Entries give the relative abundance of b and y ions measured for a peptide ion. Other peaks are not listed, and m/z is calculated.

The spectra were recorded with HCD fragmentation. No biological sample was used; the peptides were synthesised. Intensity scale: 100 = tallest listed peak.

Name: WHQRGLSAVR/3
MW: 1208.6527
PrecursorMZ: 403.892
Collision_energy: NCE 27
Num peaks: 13
175.1190 11 y1
216.6319 1 y4 2+
274.1874 2 y2
324.1455 14 b2
345.2245 3 y3
379.7352 5 y7 2+
389.7090 2 b6 2+
432.2565 12 y4
443.7645 75 y8 2+
468.7436 1 b8 2+
512.2939 100 y9 2+
545.3406 1 y5
602.3621 4 y6

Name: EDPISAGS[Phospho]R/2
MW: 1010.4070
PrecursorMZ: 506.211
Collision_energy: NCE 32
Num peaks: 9
175.1190 38 y1
245.0768 32 b2
342.1296 19 b3
384.1760 30 y7 2+
399.1388 6 y3
470.1759 13 y4
557.2079 100 y5
670.2920 16 y6
767.3447 34 y7

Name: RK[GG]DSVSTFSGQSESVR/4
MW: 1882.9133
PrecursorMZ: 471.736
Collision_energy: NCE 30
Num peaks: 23
175.1190 20 y1
274.1874 6 y2
289.1506 5 y5 2+
350.6905 10 b5 2+
353.1799 3 y6 2+
361.2194 61 y3
444.7303 7 b7 2+
490.2620 40 y4
498.7409 4 y9 2+
514.2732 5 b3
518.2645 9 b8 2+
561.7805 10 b9 2+
577.2940 100 y5
590.2913 6 b10 2+
601.3052 15 b4
700.3737 25 b5
705.3526 8 y6
762.3741 13 y7
787.4057 9 b6
849.4061 15 y8
888.4534 11 b7
996.4745 5 y9
1035.5217 7 b8